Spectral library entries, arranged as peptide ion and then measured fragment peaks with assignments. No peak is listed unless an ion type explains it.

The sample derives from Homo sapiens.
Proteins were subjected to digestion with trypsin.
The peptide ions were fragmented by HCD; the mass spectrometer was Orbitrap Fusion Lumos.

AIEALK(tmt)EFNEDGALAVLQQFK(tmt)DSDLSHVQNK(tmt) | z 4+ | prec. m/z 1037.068
> 110.071 0.26 = immonium H
> 157.133 0.66 = a2
> 185.128 0.32 = b2
> 230.170 0.75 = whole tag
> 244.093 0.13 = int NE
> 314.172 0.22 = b3
> 376.276 0.26 = y1
> 385.210 0.29 = b4
> 427.756 0.23 = y5 2+
> 490.319 0.46 = y2
> 527.813 0.12 = y7 2+
> 542.385 0.10 = int ALK(tmt)
> 601.354 0.17 = y3-NH3
> 618.377 1.00 = y3
> 628.842 0.11 = y9 2+
> 671.431 0.16 = int EALK(tmt)
> 717.446 0.58 = y4
> 773.899 0.16 = b12 2+
> 800.910 0.12 = b13-NH3 2+
> 809.419 0.19 = b13 2+
> 854.508 0.23 = y5
> 855.543 0.38 = b6
> 938.520 0.31 = y12 2+
> 941.535 0.22 = y6
> 984.584 0.27 = b7
> 994.041 0.13 = y13-NH3 2+
> 994.536 0.20 = y13-NH3 2+ isotope
> 999.043 0.10 = b17-NH3 2+
> 1002.545 0.21 = y13 2+
> 1054.616 0.25 = y7
> 1058.068 0.26 = y14-NH3 2+
> 1066.575 0.32 = y14 2+
> 1067.081 0.46 = y14 2+ isotope
> 1114.600 0.10 = y15-NH3 2+
> 1123.120 0.58 = y15 2+
> 1131.650 0.14 = b8
> 1172.655 0.38 = y16 2+
> 1199.649 0.10 = y17-NH3 2+
> 1208.169 0.35 = y17 2+
> 1208.673 0.60 = y17 2+ isotope
> 1256.686 0.21 = y9
> 1264.703 0.16 = y18 2+
> 1328.745 0.11 = y20 2+
> 1371.695 0.11 = y10
> 1489.792 0.12 = b11
P(correct): 0.99

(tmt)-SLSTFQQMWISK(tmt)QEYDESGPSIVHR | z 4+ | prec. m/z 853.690
> 110.071 0.14 = immonium H
> 120.080 0.58 = immonium F
> 136.075 0.09 = immonium Y
> 159.091 0.50 = immonium W
> 175.118 0.30 = y1
> 230.169 0.32 = whole tag
> 257.124 0.09 = int QQ
> 276.135 0.22 = int FQ
> 312.178 0.13 = y2
> 317.203 0.09 = b1
> 383.223 0.15 = y7 2+
> 411.245 0.12 = y3
> 445.293 0.07 = int SK(tmt)
> 517.320 0.18 = b3
> 590.370 0.09 = a4
> 600.354 0.21 = b4-H2O
> 618.366 0.87 = b4
> 708.413 0.21 = y6
> 765.434 0.72 = b5
> 893.490 0.44 = b6
> 937.492 0.12 = y14 2+
> 937.993 0.17 = y14 2+ isotope
> 980.996 0.69 = y15 2+
> 981.502 1.00 = y9
> 1021.547 0.44 = b7
> 1037.535 0.42 = y16 2+
> 1096.542 0.21 = y10
> 1122.072 0.08 = y17-NH3 2+
> 1130.579 0.43 = y17 2+
> 1152.595 0.32 = b8
> 1196.095 0.15 = y18 2+
> 1196.598 0.38 = y18 2+ isotope
> 1259.596 0.18 = y11
> 1550.787 0.14 = b23 2+
P(correct): 0.99

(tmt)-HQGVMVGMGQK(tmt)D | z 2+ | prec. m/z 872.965
> 110.071 0.05 = immonium H
> 230.169 1.00 = whole tag
> 339.233 0.18 = a1
> 367.227 0.48 = b1
> 467.293 0.08 = a2
> 491.299 0.11 = y2
> 495.284 0.25 = b2
> 552.303 0.17 = b3
> 623.381 0.13 = a4
> 651.374 0.21 = b4
> 676.381 0.22 = y4
> 782.413 0.27 = b5
> 807.418 0.06 = y5
> 864.442 0.50 = y6
> 881.482 0.12 = b6
> 938.502 0.07 = b7
> 963.504 0.11 = y7
> 1069.533 0.06 = b8
> 1094.538 0.17 = y8
> 1095.544 0.21 = y8 isotope
> 1250.623 0.19 = y10
> 1251.630 0.24 = y10 isotope
> 1361.670 0.08 = y11-NH3
P(correct): 0.99

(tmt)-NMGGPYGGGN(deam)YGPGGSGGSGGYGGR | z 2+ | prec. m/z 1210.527
> 175.118 0.04 = y1
> 230.169 0.17 = whole tag
> 316.218 0.05 = a1
> 344.212 0.25 = b1
> 447.255 0.08 = a2
> 475.252 0.17 = b2
> 532.272 0.15 = b3
> 566.265 0.05 = y6
> 589.296 0.20 = b4
> 686.351 0.03 = b5
> 767.343 0.06 = y9
> 821.410 0.11 = a6
> 849.409 0.15 = b6
> 906.428 0.06 = b7
> 911.391 0.04 = y11
> 963.451 0.05 = b8
> 1020.466 0.08 = b9
> 1065.469 0.11 = y13
> 1105.460 0.05 = y14-NH3
> 1118.466 0.05 = b10-NH3
> 1122.486 0.18 = y14
> 1135.498 0.63 = b10
> 1201.520 0.08 = prec-H2O 2+
> 1267.538 0.05 = y15-H2O
> 1285.546 1.00 = y15
> 1355.577 0.05 = b12
P(correct): 0.99

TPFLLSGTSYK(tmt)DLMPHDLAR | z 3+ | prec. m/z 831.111
> 110.071 0.06 = immonium H
> 120.080 0.58 = immonium F
> 136.075 0.05 = immonium Y
> 171.112 0.32 = a2
> 175.119 0.18 = y1
> 199.107 0.23 = b2
> 217.133 0.25 = int PF-CO
> 230.170 0.21 = whole tag
> 233.165 0.13 = int FL-CO
> 235.119 0.05 = int PH
> 245.128 0.29 = int PF
> 261.160 0.06 = int FL
> 306.169 0.05 = y5 2+
> 328.165 0.11 = b3-H2O
> 346.176 0.51 = b3
> 350.144 0.09 = int PHD
> 358.212 0.24 = int PFL
> 359.240 0.34 = y3
> 431.264 0.11 = a4
> 441.251 0.05 = b4-H2O
> 459.259 0.23 = b4
> 474.268 0.05 = y4
> 554.338 0.06 = b5-H2O
> 691.348 0.06 = y6-NH3
> 704.389 0.08 = b11-NH3 2+
> 708.378 0.35 = y6
> 712.901 0.07 = b11 2+
> 837.945 0.12 = y12 2+
> 838.446 0.14 = y12 2+ isotope
> 839.424 0.09 = y7
> 888.466 0.06 = y13 2+
> 916.981 0.29 = y14 2+
> 917.480 0.39 = y14 2+ isotope
> 952.502 0.32 = y8
> 960.493 0.74 = y15 2+
> 960.997 1.00 = y15 2+ isotope
> 1008.022 0.07 = y16-H2O 2+
> 1008.528 0.09 = y16-NH3 2+
> 1017.036 0.45 = y16 2+
> 1017.539 0.87 = y16 2+ isotope
> 1067.534 0.09 = b10
> 1073.578 0.17 = y17 2+
> 1147.119 0.13 = y18 2+
> 1147.613 0.32 = y18 2+ isotope
P(correct): 0.99